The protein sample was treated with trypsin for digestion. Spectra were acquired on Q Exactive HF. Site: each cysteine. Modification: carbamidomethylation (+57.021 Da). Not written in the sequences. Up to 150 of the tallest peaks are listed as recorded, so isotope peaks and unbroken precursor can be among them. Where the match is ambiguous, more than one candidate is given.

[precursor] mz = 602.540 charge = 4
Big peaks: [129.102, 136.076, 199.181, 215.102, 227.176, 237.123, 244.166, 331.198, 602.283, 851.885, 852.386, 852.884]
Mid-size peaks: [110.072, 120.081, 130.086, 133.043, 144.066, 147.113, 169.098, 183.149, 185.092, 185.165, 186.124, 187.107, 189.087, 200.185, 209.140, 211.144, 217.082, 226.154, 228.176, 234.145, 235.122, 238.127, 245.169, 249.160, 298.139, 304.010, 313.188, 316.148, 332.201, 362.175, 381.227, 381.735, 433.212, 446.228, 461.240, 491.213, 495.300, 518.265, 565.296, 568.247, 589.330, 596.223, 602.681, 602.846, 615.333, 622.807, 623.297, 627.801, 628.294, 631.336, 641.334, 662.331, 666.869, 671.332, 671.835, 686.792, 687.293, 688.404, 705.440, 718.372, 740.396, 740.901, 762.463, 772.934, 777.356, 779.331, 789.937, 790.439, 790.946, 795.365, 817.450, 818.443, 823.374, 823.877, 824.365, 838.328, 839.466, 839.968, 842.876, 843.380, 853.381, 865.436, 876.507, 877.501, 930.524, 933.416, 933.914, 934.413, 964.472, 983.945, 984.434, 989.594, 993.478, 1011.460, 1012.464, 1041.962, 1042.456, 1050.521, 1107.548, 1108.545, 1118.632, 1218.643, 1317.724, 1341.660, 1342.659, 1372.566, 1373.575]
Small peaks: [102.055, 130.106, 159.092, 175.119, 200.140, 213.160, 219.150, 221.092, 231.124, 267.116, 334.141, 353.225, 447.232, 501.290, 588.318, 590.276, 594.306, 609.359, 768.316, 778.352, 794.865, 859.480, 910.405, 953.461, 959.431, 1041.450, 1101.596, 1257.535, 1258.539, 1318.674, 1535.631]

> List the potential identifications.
{"IIVDTYGGSCPHGGGAFSGKDPSK": 0.99}

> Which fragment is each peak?
110.072 -> imm H, 120.081 -> imm F, 129.102 -> y1-H2O, 130.086 -> y1-NH3, 130.106 -> y1-H2O+i, 133.043 -> imm C(cam), 136.076 -> imm Y, 147.113 -> y1, 185.092 -> int(PS), 185.165 -> int(IV-CO), 186.124 -> int(GK), 189.087 -> int(DT-CO), 199.181 -> a2, 200.185 -> a2+i, 213.160 -> int(IV), 215.102 -> y4-NH3(2+), 217.082 -> int(DT), 221.092 -> int(YG), 227.176 -> b2, 228.176 -> b2+i, 234.145 -> y2, 298.139 -> int(VDT-H2O), 313.188 -> y3-H2O, 316.148 -> int(VDT), 331.198 -> y3, 332.201 -> y3+i, 446.228 -> y4, 447.232 -> y4+i, 622.807 -> y13(2+), 631.336 -> y6, 662.331 -> y14-H2O(2+), 671.332 -> y14(2+), 671.835 -> y14(2+)+i, 718.372 -> y7, 794.865 -> y16(2+), 795.365 -> y16(2+)+i, 823.374 -> y17(2+), 823.877 -> y17(2+)+i, 842.876 -> y18-H2O(2+), 843.380 -> y18-NH3(2+), 851.885 -> y18(2+), 852.386 -> y18(2+)+i, 852.884 -> y18(2+)+2i, 853.381 -> y18(2+)+3i, 865.436 -> y8, 933.416 -> y19(2+), 933.914 -> y19(2+)+i, 934.413 -> y19(2+)+2i, 983.945 -> y20(2+), 1041.450 -> y21(2+), 1050.521 -> y11, 1107.548 -> y12, 1108.545 -> y12+i, 1341.660 -> y14, 1342.659 -> y14+i
Further peaks fit a co-eluting peptide: KVVFDVELNGPVKHPK/3 at m/z 602.68, with 244.166 -> y2, 381.227 -> y3, 589.330 -> b5, 688.404 -> b6, 705.440 -> y6, 762.463 -> y7, 817.450 -> b7, 876.507 -> y8, 930.524 -> b8, 989.594 -> y9, 1101.596 -> b10, 1118.632 -> y10